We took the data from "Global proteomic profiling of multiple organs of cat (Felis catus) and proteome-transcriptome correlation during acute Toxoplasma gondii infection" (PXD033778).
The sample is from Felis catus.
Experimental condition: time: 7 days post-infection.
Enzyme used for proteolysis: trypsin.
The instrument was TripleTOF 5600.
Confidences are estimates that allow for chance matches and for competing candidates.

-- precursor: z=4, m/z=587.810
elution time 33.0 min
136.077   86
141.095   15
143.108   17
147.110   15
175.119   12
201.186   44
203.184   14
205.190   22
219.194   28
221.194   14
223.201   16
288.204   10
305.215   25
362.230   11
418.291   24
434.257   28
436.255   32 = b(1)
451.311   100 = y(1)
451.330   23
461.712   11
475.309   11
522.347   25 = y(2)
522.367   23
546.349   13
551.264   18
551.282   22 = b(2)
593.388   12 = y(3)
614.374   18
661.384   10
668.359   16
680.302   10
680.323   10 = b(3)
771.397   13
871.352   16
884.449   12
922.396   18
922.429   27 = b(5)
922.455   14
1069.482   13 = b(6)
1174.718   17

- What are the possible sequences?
  (itraq8)-MDENQFVAITSTNAAK(itraq8)
Confidence in the match: 99%
Other possibilities: none